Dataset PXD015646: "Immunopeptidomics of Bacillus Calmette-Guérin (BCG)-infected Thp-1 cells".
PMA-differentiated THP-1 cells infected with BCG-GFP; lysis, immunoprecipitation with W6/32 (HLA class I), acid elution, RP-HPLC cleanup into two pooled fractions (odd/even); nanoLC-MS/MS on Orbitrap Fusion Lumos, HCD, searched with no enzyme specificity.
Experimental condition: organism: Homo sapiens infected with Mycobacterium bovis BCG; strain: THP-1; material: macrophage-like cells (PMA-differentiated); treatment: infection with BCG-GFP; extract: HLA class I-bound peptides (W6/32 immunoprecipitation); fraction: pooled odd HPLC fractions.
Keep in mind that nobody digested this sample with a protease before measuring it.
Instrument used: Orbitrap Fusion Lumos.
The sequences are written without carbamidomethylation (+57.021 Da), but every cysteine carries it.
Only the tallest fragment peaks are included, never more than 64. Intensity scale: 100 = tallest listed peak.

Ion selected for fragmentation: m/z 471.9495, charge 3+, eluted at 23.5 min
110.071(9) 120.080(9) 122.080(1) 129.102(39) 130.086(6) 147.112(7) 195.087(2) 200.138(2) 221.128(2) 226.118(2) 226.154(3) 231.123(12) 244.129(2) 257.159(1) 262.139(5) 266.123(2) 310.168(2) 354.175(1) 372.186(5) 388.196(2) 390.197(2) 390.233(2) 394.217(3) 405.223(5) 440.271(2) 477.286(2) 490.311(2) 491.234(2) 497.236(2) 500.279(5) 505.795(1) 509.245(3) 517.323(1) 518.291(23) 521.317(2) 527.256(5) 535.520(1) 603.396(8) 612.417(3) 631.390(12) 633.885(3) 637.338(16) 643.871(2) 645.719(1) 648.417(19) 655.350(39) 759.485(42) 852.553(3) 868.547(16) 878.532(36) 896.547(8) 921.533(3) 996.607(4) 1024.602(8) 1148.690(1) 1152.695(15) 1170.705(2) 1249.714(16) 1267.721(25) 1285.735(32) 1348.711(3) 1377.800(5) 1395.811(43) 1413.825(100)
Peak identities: [(110.07, "immonium H"), (120.08, "immonium F"), (129.10, "y1-H2O"), (130.09, "y1-NH3"), (147.11, "y1"), (195.09, "HG internal"), (200.14, "AK internal"), (221.13, "a2"), (244.13, "y2-H2O"), (257.16, "GAK internal"), (262.14, "y2"), (266.12, "HGA internal"), (372.19, "GAKD internal"), (388.20, "b3-NH3"), (390.23, "y3"), (394.22, "KHGA internal"), (405.22, "b3"), (477.29, "b8++"), (500.28, "y5-H2O"), (518.29, "y5"), (603.40, "a5"), (631.39, "b5"), (633.89, "y11++"), (637.34, "y6-H2O"), (655.35, "y6"), (759.49, "b6"), (868.55, "a7"), (878.53, "b7-H2O"), (896.55, "b7"), (996.61, "a9"), (1024.60, "b9"), (1148.69, "y10-NH3"), (1152.70, "b10"), (1249.71, "b11-H2O"), (1267.72, "b11"), (1413.83, "prec")]
Interpretation: FTRILKHGAKDK, probability 99%
Mods: none | Mass error: +1.0 ppm | Share of listed intensity explained: 75% | Backbone bonds with an ion: 9 of 11